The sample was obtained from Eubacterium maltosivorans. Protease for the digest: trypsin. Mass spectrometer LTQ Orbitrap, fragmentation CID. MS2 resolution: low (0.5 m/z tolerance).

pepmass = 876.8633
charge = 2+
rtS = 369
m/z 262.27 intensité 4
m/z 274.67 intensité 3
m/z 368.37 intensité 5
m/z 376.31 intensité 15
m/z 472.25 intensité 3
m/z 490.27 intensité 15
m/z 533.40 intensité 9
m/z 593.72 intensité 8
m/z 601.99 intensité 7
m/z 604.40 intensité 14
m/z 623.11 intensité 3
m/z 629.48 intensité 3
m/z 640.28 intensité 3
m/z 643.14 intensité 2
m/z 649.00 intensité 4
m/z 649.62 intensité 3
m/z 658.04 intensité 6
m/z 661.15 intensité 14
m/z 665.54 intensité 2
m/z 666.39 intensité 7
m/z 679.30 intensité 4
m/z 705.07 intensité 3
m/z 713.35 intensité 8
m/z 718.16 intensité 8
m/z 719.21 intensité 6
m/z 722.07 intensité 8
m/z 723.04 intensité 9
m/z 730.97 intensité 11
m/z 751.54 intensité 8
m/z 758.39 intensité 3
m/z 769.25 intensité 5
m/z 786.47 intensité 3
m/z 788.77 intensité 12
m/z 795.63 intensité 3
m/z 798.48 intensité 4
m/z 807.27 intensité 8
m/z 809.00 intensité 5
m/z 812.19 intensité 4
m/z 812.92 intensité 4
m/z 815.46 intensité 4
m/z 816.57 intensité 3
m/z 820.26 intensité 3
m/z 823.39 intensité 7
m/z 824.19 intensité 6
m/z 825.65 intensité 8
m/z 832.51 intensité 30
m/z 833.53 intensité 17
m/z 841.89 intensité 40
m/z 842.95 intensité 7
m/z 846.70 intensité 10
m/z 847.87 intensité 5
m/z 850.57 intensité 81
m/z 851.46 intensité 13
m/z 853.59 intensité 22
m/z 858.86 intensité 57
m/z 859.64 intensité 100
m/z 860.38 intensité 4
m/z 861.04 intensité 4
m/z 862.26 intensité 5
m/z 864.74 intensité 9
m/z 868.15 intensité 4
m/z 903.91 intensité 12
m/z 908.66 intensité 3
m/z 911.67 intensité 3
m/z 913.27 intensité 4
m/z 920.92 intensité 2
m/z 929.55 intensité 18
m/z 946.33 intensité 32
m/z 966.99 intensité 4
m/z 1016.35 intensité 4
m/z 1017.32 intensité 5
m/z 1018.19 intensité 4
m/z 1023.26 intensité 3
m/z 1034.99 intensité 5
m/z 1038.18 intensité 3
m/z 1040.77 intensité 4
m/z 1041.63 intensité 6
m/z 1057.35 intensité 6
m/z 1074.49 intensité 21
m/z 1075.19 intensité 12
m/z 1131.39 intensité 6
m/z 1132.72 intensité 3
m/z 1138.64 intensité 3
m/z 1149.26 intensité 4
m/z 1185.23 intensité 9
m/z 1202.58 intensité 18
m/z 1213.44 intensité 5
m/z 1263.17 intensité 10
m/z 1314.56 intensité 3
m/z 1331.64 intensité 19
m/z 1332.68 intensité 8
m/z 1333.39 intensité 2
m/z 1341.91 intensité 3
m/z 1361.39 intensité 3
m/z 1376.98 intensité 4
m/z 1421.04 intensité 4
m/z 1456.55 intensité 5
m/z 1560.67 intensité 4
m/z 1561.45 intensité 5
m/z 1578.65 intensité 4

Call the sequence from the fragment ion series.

Given a precursor m/z of 876.8633 and a charge of 2+, the neutral mass equals 1751.712 Da.

For the y series, read from the C-terminus and start from water plus a proton (19.018):
y2 262.27: +243.25 = tentatively D + K/Q, or E + N, or G + W, or R + S, order unknown
y3 376.31: +114.04 = N
y4 490.27: +113.96 = N
y5 604.40: +114.13 = N
y7 832.51: +228.11 = tentatively D + L/I, or E + V, or M + P, or N + N, order unknown
y8 946.33: +113.82 = N
y9 1074.49: +128.16 = K/Q
y10 1202.58: +128.09 = K/Q
y11 1331.64: +129.06 = E
Last y ion to MH+: 421.08 = an unassigned stretch

From a start of one proton (1.007), the b ions read from the N-terminal end:
b ion 679.30: +678.29 = an unassigned stretch
b ion 807.27: +127.97 = K/Q
b ion 1578.65: +771.38 = an unassigned stretch
MH+ minus water minus the last b ion: 156.06 = R

Given the precursor mass, the b ion at 1578.65 and the y ion at 262.27 break bonds that are 87.19 apart: S

These singly charged ions give only part of the sequence: [gap 421.08]E(K/Q)(K/Q)N[gap 228.11]NNNSR.

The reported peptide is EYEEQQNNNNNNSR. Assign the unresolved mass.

421.08 = EYE (calculated 421.149)
228.11 = NN (calculated 228.086)
Its calculated mass is 1751.710 Da, and the precursor gives 1751.712.

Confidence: firm
Annotated peaks: {"y2": 262.27, "y3": 376.31, "y4-18": 472.25, "y4": 490.27, "b4-18": 533.40, "y5": 604.40, "b5-18": 661.15, "b5": 679.30, "y12(2+)": 730.97, "b6": 807.27, "y7-17": 815.46, "y7": 832.51, "y7+i": 833.53, "y8-17": 929.55, "y8": 946.33, "y9": 1074.49, "b9-18": 1131.39, "y10": 1202.58, "y11-17": 1314.56, "y11": 1331.64, "y11+i": 1332.68, "b13-18": 1560.67, "b13": 1578.65}